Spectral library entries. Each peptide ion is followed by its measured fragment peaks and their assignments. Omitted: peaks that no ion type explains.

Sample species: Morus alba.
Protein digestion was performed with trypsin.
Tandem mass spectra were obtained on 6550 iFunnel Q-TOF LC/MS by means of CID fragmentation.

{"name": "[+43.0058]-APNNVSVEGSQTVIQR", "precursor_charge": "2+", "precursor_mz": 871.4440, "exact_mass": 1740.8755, "Mz": [70.062, 175.119, 212.103, 229.093, 303.175, 326.141, 416.265, 425.214, 515.323, 539.258, 593.304, 805.427, 814.421, 862.443, 888.486, 1017.520, 1116.608, 1203.634, 1416.738], "h": [5, 3, 9, 3, 2, 7, 16, 15, 3, 16, 6, 5, 100, 2, 11, 10, 5, 18, 3], "assignment": ["imm(P)", "y1", "b2", "internal-NN", "y2", "b3", "y3", "internal-PNNV", "y4", "b5", "y11-H2O(2+)", "y15-H2O(2+)", "y15(2+)", "p-H2O(2+)", "y8", "y9", "y10", "y11", "y13"]}
Estimated confidence: highly likely